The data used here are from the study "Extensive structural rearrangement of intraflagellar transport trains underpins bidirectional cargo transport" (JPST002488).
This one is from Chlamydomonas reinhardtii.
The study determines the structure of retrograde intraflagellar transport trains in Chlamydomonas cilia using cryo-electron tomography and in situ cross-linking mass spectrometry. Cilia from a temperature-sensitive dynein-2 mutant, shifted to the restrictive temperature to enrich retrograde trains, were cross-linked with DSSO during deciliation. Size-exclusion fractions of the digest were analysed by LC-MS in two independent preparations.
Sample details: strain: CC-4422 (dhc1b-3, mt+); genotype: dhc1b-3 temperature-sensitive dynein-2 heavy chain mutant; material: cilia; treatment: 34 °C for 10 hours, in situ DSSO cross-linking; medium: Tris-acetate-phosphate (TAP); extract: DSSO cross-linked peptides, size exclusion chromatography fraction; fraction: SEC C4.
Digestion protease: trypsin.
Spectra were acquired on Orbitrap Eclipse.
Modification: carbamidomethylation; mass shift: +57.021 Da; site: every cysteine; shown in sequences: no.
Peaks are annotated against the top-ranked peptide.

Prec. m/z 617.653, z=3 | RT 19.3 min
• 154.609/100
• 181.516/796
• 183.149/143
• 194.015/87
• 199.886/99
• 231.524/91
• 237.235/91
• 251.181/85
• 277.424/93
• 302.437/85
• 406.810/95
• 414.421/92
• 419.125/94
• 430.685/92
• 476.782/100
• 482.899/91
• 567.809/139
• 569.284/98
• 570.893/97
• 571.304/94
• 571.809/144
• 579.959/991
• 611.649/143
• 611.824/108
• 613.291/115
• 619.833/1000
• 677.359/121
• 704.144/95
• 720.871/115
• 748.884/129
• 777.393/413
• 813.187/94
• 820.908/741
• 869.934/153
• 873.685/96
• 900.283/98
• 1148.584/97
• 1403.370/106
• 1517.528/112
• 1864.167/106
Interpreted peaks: 571.304 y12++; 619.833 y13++ +P; 748.884 y16++ +GSN; 777.393 y17++ +G; 820.908 y18++ +S; 579.959 y19+++ +P; 613.291 b7+; 183.149 a2+; 611.649 precursor-H2O+++
Putative peptide: LPSGGSNPPSLGGSRPGSAR
Match confidence: fairly confident, 90%
PTMs: none
Molecular formula: C76H127N27O27
Explained intensity: 49%
Cleavages seen: 6 of 19
Observed mass: 1849.937 Da
Order taken from the database: G5-N7, P9-R20